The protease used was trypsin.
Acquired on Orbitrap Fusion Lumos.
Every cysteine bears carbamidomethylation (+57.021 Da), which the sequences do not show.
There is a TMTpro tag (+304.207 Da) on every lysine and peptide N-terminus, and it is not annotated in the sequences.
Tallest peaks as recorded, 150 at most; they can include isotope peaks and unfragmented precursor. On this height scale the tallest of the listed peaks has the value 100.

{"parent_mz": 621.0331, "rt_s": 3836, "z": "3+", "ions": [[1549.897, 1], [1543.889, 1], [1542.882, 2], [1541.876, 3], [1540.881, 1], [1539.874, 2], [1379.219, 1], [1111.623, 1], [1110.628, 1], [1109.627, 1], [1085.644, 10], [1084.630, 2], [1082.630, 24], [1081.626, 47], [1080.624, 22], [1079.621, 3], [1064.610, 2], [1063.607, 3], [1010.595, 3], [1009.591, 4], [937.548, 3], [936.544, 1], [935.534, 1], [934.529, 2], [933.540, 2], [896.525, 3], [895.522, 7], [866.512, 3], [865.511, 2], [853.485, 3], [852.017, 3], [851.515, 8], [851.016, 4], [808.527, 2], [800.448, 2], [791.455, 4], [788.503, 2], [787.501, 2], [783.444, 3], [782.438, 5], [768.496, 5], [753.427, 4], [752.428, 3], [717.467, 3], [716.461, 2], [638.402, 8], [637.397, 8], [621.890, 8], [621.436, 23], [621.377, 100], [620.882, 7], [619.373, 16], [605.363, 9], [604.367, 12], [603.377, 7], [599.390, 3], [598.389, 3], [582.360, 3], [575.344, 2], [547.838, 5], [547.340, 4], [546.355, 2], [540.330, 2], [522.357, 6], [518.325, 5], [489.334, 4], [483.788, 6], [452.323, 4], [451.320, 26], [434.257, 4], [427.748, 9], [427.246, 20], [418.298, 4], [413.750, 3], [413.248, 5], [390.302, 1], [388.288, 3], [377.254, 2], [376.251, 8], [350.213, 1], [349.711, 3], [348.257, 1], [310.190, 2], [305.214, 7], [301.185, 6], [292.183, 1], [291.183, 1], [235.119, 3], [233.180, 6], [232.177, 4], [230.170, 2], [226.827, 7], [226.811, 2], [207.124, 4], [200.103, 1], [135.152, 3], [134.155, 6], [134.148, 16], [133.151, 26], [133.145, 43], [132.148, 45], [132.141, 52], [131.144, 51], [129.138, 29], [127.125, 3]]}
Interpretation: NVTPHIIEMAK - 0.99
Explained intensity: 45%
Cleavages seen: 7 of 10
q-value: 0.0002
Precursor neutral mass: 1860.077 Da
Order taken from the database: N1-V2, P4-H5, E8-M9
Explained peaks:
451.32,y1 +K
522.36,y2 +A
782.44,y4 +EM
895.52,y5 +I
518.33,b2 +NV
619.37,b3 +T
853.49,b5 +PH
427.25,b5++
483.79,b6++ +I
540.33,b7++ +I
305.21,cleaved tag
127.13,reporter
129.14,reporter
131.14,reporter
132.14,reporter
132.15,reporter
133.15,reporter
133.15,reporter
134.15,reporter
134.16,reporter
135.15,reporter
427.75,b5++ iso1
452.32,y1 iso1
783.44,y4 iso1
896.53,y5 iso1